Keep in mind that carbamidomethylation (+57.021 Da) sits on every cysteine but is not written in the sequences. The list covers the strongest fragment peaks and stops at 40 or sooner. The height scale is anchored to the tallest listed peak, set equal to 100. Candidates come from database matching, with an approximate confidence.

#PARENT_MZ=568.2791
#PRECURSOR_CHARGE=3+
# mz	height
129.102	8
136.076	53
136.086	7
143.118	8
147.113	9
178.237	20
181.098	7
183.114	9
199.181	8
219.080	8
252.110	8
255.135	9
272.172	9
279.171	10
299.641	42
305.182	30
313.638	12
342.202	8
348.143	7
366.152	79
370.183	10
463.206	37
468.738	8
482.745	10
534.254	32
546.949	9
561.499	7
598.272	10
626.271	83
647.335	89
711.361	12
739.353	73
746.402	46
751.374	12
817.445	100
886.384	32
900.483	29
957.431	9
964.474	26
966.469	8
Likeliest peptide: HNNPYIM[+15.9949]AVLNDGTK
Confidence: high, 99%
Formula: C73H115N21O24S
Explained intensity: 83%
Bond coverage: 11 of 14
Observed mass: 1701.815 Da
Order not shown by the fragments: H1-N2, N11-D12, G13-T14
Marked peaks: y1-H2O (129.10), imm Y (136.08), y1 (147.11), int. M[+15.9949]A (219.08), b2 (252.11), y3 (305.18), b5 2+ (313.64), b3-H2O (348.14), b3 (366.15), b6 2+ (370.18), b4 (463.21), y9 2+ (482.75), y5 (534.25), precursor-CH4SO 3+ (546.95), a5 (598.27), b5 (626.27), y6 (647.34), a6 (711.36), b6 (739.35), y7 (746.40), y8 (817.45), b7 (886.38), y9-CH4SO (900.48), b8 (957.43), y9 (964.47)

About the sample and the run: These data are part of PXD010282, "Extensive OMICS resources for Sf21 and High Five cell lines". Species listed for the study: Spodoptera frugiperda and Trichoplusia ni. The sample: strain: High Five; material: cells; extract: tryptic peptides, high pH reversed-phase prefractionated; method: MaxQuant Andromeda peak list, HCD FTMS. The enzyme used for digestion was trypsin. Note that fragments of known charge are reported as if singly charged.